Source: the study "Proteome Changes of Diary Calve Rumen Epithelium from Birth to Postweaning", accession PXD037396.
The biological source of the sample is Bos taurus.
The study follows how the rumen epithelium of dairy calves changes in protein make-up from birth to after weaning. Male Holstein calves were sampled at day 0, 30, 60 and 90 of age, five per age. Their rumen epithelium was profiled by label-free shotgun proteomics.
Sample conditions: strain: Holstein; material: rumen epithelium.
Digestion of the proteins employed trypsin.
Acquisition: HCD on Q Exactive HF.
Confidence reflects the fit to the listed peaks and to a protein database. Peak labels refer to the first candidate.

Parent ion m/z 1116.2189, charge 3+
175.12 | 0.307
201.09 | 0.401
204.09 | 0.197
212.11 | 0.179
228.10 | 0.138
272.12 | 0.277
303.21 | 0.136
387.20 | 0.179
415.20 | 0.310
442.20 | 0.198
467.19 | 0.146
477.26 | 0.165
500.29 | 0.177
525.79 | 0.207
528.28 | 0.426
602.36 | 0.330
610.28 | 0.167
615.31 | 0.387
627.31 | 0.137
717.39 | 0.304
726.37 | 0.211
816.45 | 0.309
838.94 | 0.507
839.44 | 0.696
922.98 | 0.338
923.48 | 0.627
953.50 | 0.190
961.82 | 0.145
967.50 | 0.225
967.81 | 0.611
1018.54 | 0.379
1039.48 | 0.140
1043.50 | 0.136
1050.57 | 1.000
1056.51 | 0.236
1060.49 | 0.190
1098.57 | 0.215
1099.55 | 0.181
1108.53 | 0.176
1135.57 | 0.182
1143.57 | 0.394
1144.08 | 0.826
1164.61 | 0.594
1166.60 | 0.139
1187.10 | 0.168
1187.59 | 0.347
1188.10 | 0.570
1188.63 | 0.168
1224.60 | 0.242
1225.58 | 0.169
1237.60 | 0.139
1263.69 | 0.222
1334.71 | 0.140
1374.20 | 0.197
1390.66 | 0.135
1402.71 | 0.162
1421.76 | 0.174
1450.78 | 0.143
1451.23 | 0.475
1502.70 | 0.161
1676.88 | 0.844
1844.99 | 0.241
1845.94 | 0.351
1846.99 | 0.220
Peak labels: 1050.57 = y9, 1676.88 = y16, 1144.08 = y22++, 839.44 = y16++ M+1, 923.48 = y18++ M+1, 1164.61 = y10, 1188.10 = y23++ M+1, 838.94 = y16++, 1451.23 = y28++, 528.28 = int PGPYL, 201.09 = b2, 615.31 = int PGPYLS, 1187.59 = y23++, 922.98 = y18++, 602.36 = y5, 415.20 = int PGPY, 816.45 = y7, 175.12 = y1, 717.39 = y6, 272.12 = b3, 1844.99 = y18, 1263.69 = y11, 525.79 = y9++, 1374.20 = y26++, 1060.49 = b11, 953.50 = y8, 1135.57 = y22-NH3++, 1421.76 = y13, 477.26 = y8++, 1402.71 = y27++, 1334.71 = y12
Sequence: AEASSPGPYLSPETN(deam)PAPSASAVNPHVDLTNVR
Confidence in the match: possible
Alternatives: AEASSPGPYLSPETNPAPSASAVNPHVDLTNVR isolated at M+1, unlikely
Precursor neutral mass: 3345.635 Da